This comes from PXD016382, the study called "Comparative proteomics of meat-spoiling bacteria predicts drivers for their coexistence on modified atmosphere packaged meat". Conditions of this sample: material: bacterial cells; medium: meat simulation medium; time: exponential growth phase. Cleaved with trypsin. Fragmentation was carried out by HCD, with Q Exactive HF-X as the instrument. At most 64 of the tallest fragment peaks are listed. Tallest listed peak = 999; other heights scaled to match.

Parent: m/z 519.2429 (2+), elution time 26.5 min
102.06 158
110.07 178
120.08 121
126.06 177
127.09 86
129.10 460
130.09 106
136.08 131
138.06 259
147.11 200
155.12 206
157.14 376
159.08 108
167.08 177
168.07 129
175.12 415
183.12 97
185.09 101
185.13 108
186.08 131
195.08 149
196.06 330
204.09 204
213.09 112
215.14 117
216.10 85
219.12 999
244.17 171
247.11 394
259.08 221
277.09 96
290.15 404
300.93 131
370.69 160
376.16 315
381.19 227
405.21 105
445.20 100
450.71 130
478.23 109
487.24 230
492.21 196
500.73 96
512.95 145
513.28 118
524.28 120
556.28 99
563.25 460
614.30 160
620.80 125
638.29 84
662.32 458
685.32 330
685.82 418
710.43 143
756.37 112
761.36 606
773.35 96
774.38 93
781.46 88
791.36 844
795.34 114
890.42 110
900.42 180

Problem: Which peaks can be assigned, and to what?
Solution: {"y1+ +R": 175.12, "y2+ +D": 290.15, "y4+ +SD": 492.21, "y5+ +A": 563.25, "y6+ +V": 662.32, "y7+ +E": 791.36, "b2+ +M[Oxidation]V": 247.11, "b3+ +E": 376.16, "y7-H2O+": 773.35, "b2-CH4SO+": 183.12, "a2+": 219.12, "precursor-CH4SO++": 487.24, "E immonium": 102.06}

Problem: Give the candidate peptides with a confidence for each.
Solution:
1. M[Oxidation]VEVASDDR	90%

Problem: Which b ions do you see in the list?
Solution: b2 and b3.

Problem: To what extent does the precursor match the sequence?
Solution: By calculation the m/z is 519.2320, which means an error of +20.9 ppm.

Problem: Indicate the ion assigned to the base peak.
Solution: Assignment for m/z 219.12: a2+, i.e. the first 2 residues (MV), charge 1+, minus CO.

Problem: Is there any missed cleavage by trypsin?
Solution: There are none.